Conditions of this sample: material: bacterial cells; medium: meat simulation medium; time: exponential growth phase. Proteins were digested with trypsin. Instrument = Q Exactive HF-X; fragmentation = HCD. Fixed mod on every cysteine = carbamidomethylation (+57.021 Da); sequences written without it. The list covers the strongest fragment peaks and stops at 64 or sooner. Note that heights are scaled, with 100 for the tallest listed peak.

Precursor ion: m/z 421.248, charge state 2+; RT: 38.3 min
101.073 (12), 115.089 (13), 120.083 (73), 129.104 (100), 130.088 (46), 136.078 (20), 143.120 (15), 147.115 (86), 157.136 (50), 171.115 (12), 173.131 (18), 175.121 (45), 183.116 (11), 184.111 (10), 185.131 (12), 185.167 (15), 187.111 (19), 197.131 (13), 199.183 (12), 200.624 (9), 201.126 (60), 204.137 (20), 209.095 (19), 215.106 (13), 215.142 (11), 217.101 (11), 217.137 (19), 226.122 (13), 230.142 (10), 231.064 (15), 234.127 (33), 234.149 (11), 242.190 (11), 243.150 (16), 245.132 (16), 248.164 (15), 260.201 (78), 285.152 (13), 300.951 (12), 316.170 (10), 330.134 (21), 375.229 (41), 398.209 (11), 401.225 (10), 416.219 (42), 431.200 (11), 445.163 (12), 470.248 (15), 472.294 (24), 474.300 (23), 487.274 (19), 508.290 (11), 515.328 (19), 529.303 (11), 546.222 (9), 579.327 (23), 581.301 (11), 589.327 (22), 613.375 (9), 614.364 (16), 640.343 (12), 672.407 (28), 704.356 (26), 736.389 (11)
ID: ALQLPN[Deamidated]GK [secure, 98%]
PTMs: deamidation on N6; Elemental formula: C37H64N10O12; Theoretical neutral mass: 840.4705 Da; Explained intensity: 29%; Cleavages seen: 5 of 7; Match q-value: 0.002; Source protein: DUF669 domain-containing protein (CNY62_02560, A0A291C159); Position in protein: 81-88; Organism: Brochothrix thermosphacta; Measured neutral mass: 840.481 Da; Residues the ladder does not order: A1-L2, P5-N6
Identified fragments:
101.073 12 imm(Q)
115.089 13 n/a
120.083 73 n/a
129.104 100 y1-H2O
130.088 46 y1-NH3
136.078 20 n/a
143.120 15 n/a
147.115 86 y1
157.136 50 a2
171.115 12 n/a
173.131 18 n/a
175.121 45 n/a
183.116 11 n/a
184.111 10 n/a
185.131 12 b2
185.167 15 n/a
187.111 19 y2-NH3
197.131 13 n/a
199.183 12 n/a
200.624 9 n/a
201.126 60 n/a
204.137 20 y2
209.095 19 n/a
215.106 13 n/a
215.142 11 n/a
217.101 11 n/a
217.137 19 n/a
226.122 13 n/a
230.142 10 n/a
231.064 15 n/a
234.127 33 n/a
234.149 11 n/a
242.190 11 n/a
243.150 16 n/a
245.132 16 n/a
248.164 15 n/a
260.201 78 n/a
285.152 13 n/a
300.951 12 n/a
316.170 10 n/a
330.134 21 n/a
375.229 41 n/a
398.209 11 y4-H2O
401.225 10 n/a
416.219 42 y4
431.200 11 n/a
445.163 12 n/a
470.248 15 n/a
472.294 24 n/a
474.300 23 n/a
487.274 19 n/a
508.290 11 n/a
515.328 19 n/a
529.303 11 y5
546.222 9 n/a
579.327 23 n/a
581.301 11 n/a
589.327 22 n/a
613.375 9 n/a
614.364 16 n/a
640.343 12 y6-NH3
672.407 28 n/a
704.356 26 n/a
736.389 11 n/a